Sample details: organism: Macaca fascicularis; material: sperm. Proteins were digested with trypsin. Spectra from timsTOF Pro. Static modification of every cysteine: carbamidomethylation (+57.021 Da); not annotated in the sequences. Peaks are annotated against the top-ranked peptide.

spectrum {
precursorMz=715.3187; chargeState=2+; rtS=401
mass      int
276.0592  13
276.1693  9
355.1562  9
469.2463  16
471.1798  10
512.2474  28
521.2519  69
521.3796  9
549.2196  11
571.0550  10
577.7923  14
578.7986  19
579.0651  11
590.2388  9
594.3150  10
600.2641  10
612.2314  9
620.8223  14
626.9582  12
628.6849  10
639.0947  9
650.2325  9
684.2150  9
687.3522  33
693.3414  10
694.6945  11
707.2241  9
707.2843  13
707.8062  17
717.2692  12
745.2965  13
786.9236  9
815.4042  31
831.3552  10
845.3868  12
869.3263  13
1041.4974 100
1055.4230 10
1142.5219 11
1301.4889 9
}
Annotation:
  276.0592 b2
  355.1562 int. PEQ
  512.2474 y8-H2O²⁺
  521.2519 y8²⁺
  577.7923 y9²⁺
  687.3522 y5
  815.4042 y6
  1041.4974 y8
Peptide matches:
#1 DCLPEQQQQQR	90%
Molecular formula: C56H92N20O22S
Error: -13.1 ppm
Backbone bonds with an ion: 4 of 10
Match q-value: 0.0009
Neutral mass: 1428.623 Da
Residues the ladder does not order: D1-C2, P4-E5, Q7-R11